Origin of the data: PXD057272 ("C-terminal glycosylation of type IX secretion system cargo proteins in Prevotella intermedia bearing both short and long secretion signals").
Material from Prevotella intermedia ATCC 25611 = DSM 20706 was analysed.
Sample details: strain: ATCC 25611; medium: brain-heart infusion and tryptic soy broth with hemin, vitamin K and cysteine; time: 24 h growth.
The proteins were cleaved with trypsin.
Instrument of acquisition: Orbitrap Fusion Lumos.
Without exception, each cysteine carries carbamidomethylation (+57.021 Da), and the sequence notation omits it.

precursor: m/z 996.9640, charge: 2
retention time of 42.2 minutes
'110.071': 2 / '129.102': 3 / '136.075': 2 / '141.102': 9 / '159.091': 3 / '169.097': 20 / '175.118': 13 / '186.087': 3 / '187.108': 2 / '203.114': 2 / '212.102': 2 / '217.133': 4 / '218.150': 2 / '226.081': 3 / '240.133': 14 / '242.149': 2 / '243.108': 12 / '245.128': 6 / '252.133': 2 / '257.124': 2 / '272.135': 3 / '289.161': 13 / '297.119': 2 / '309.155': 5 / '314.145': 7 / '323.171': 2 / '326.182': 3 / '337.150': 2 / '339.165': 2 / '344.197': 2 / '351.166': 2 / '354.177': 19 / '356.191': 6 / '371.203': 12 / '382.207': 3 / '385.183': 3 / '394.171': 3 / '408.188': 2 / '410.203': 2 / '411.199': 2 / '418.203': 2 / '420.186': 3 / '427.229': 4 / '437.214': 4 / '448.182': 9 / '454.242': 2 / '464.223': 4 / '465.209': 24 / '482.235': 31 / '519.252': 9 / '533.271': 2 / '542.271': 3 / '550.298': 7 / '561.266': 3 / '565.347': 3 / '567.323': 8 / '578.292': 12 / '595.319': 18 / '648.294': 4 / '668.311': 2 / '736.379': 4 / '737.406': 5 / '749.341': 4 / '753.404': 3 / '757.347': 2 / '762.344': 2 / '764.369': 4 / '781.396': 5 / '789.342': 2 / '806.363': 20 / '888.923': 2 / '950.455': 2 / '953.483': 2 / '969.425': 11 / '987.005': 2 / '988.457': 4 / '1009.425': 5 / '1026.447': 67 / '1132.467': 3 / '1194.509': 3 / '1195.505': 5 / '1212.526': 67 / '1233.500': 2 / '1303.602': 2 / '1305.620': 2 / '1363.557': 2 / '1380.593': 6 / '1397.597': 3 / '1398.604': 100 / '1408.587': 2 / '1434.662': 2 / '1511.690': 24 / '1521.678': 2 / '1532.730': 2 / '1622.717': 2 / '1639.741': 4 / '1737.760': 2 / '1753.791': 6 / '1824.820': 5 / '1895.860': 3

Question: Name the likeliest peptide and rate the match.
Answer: PAANQIWWGYGTETENR
Conf.: 99%
Lower-ranked matches: none close

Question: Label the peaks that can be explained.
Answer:
y11 1398.604
y10 1212.526
y9 1026.447
b5 482.235
y12 1511.690
b5-NH3 465.209
y7 806.363
b2 169.097
b4 354.177
b6 595.319
b3 240.133
y2 289.161
y1 175.118
internal NQ 243.108
b6-NH3 578.292
y8 969.425
y4 519.252
a2 141.102
a6 567.323
internal ANQ 314.145
internal NQI 356.191
y11-H2O 1380.593
y14 1753.791
b7 781.396
y15 1824.820
y10-NH3 1195.505
y9-NH3 1009.425
prec-NH3++ 988.457
y5 648.294
y13 1639.741
y6 749.341
internal ANQI 427.229
b7-NH3 764.369
b5-H2O 464.223
y10-H2O 1194.509
y2-NH3 272.135
internal AANQ 385.183
internal AN 186.087
a4 326.182
y16 1895.860
a7 753.404
immonium W 159.091
internal NQIW 542.271
internal AAN 257.124
b4-NH3 337.150
y13-NH3 1622.717
immonium Y 136.075
y3 418.203
b8-NH3 950.455
y7-NH3 789.342
internal QI 242.149
a5 454.242

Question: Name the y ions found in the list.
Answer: y1, y2, y3, y4, y5, y6, y7, y8, y9, y10, y11, y12, y13, y14, y15 and y16.

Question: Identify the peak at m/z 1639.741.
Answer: Ion: y13. m/z: 1639.741. Corresponds to the last 13 residues (QIWWGYGTETENR), charge 1+.